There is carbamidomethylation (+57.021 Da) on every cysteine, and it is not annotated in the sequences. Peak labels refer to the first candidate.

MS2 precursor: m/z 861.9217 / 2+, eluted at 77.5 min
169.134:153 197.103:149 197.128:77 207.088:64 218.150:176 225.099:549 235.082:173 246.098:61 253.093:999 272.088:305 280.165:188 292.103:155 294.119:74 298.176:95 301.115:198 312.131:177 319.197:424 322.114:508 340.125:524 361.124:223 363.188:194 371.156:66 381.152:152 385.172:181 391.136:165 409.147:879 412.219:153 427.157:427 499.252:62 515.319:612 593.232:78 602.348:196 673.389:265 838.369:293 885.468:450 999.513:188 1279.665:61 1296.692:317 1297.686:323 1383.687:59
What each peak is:
y2 +AK	218.150
y3 +T	319.197
y5 +PV	515.319
y6 +S	602.348
y7 +A	673.389
y9 +PD	885.468
y10 +N	999.513
b2 +(+27.99)-SH	253.093
b3 +S	340.125
b4 +S	427.157
b8	838.369
b2-H2O	235.082
b3-H2O	322.114
b4-H2O	409.147
b6-H2O	593.232
a2	225.099
a3	312.131
PV-CO internal	169.134
PV internal	197.128
PSL-H2O internal	280.165
PSL internal	298.176
PDAS internal	371.156
PSLN internal	412.219
Candidate sequences:
1. (+27.99)-SHSSPSLNPDASPVTAK [highly likely, 85%]
2. another sequence or form [less likely, 15%]
Modified residues: formylation on the N-terminus; Elemental formula: C72H115N21O28; Precursor error: +3.9 ppm; Bond coverage: 10 of 16; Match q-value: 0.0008; Protein's organism: Mus musculus; Observed mass: 1721.829 Da

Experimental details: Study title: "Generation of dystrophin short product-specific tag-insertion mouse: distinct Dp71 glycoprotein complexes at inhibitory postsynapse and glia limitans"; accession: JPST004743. Sample: Mus musculus. Proteins were digested with trypsin. Instrument: Q Exactive; fragmentation: HCD.